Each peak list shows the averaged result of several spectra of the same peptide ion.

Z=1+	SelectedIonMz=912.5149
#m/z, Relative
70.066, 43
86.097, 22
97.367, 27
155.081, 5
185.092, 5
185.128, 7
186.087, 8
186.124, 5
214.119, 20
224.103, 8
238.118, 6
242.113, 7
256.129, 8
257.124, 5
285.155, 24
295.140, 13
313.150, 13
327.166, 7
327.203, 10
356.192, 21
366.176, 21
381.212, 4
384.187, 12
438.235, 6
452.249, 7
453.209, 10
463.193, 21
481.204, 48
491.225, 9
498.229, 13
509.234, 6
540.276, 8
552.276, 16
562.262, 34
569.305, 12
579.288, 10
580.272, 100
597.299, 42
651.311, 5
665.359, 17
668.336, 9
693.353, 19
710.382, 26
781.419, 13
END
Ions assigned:
ion	m/z
b2 +GP	155.081
b3 +S	242.113
b4 +A	313.150
b5 +A	384.187
b6 +N	498.229
b7 +V	597.299
b8 +I	710.382
b9 +A	781.419
y2-H2O	185.128
b5-H2O	366.176
b6-NH3	481.204
b7-H2O	579.288
b7-NH3	580.272
b8-NH3	693.353
a3	214.119
a4	285.155
a5	356.192
a7	569.305
int PS	185.092
int AN	186.087
int PSA-H2O	238.118
int PSA	256.129
int AAN	257.124
int PSAA	327.166
int NVI	327.203
int PSAANV	540.276
P immonium	70.066
L/I immonium	86.097
ID: GPSAANVIAL
Confidence: 99%
Also possible: none in contention
Mods: none; Formula: C40H69N11O13; Explained intensity: 73%; Backbone bonds with an ion: 8 of 9

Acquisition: The sample derives from Escherichia coli. Which fragmentation method? HCD.